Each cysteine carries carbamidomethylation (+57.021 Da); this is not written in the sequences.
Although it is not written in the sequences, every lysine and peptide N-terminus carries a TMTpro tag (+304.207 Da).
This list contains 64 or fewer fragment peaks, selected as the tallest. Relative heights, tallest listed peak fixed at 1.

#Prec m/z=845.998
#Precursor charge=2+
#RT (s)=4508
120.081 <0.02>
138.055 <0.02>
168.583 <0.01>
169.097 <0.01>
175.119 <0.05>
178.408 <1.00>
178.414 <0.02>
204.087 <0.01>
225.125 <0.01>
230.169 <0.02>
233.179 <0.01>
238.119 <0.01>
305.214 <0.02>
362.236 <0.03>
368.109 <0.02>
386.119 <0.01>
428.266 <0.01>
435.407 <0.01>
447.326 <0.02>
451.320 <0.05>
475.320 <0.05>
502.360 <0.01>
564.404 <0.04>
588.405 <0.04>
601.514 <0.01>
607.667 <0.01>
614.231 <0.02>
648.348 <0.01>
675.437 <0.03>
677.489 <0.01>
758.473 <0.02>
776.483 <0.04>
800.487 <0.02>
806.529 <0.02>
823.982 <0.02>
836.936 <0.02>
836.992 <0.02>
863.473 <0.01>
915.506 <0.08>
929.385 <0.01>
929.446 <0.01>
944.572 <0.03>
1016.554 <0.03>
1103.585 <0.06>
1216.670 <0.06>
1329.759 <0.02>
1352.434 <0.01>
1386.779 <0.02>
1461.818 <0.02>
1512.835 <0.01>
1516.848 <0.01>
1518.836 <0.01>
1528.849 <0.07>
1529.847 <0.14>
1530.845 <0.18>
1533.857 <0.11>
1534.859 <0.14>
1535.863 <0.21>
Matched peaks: 175.12 -> y1 +R; 648.35 -> y5; 915.51 -> y8 +PAV; 1016.55 -> y9 +T; 1103.59 -> y10 +S; 1216.67 -> y11 +L; 1329.76 -> y12 +I; 362.24 -> b1 +G; 475.32 -> b2 +I; 588.41 -> b3 +L; 675.44 -> b4 +S; 776.48 -> b5 +T; 944.57 -> b7 +PA; 758.47 -> b5-18; 447.33 -> a2; 836.99 -> parent-18^2; 305.21 -> tag ion
Rank 1: GILSTPAVSCIIR
Confidence in the match: firm, 99%
Formula: C68[13C]7H132N18[15N]2O21S; Calculated monoisotopic mass: 1689.9772 Da; Explained intensity: 20%; Cleavages seen: 8 of 12; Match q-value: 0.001; Observed mass: 1689.981 Da; Cleavage: one end was not made by the enzyme; Order not shown by the fragments: P6-A7, S9-I12

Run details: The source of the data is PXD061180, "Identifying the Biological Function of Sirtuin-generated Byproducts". Origin (species): Homo sapiens. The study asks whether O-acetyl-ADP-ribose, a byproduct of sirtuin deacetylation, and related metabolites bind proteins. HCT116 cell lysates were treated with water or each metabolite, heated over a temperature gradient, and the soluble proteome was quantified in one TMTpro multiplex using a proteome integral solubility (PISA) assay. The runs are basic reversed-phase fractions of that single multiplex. Experimental condition: strain: HCT116; material: cell lysate; extract: soluble fraction after 48-58 °C heat gradient; multiplexed treatments: water control, O-acetyl-ADP-ribose, ADP-ribose, nicotinamide, NAD, AMP (1 mM each). The digesting enzyme was trypsin. Acquisition details: instrument Orbitrap Fusion Lumos, fragmentation HCD.